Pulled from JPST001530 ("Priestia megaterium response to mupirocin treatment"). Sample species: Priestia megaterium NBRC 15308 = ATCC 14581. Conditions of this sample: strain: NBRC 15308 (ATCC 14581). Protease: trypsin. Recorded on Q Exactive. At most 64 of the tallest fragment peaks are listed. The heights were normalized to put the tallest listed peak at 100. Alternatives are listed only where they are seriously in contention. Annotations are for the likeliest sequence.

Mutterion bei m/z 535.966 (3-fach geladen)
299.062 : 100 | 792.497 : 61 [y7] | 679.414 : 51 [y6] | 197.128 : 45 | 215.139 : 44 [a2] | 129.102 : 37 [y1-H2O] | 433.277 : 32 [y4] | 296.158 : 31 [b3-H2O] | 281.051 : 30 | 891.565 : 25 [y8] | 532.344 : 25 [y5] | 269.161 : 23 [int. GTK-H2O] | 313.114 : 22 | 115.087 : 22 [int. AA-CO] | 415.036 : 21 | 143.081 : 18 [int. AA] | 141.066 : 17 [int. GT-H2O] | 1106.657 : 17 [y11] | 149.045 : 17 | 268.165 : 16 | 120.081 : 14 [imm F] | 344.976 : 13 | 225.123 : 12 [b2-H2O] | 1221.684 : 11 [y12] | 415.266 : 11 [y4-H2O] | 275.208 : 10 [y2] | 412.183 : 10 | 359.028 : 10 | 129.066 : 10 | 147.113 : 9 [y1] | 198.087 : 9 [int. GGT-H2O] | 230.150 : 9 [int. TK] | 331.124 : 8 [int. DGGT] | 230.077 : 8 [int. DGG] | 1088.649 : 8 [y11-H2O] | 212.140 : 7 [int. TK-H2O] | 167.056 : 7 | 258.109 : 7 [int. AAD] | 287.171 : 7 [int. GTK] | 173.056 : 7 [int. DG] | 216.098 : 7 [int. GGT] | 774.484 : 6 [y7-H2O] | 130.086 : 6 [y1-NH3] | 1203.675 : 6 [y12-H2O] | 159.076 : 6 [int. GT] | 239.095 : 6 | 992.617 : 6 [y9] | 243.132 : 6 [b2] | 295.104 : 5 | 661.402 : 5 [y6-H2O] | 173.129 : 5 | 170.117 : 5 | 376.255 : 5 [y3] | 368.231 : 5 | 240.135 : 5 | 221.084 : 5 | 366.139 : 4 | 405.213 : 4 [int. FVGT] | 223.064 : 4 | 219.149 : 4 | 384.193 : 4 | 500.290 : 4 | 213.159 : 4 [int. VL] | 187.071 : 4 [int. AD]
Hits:
#1 ELAADGGTVLFVGTKK - 99%
Calculated mass: 1604.8774 Da
Intensity explained: 63%
Bonds covered: 12 of 15
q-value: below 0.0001
Protein match: Small ribosomal subunit protein uS2 (rpsB, A0A0B6ARJ5)
Position in protein: 59-74
Observed mass: 1604.876 Da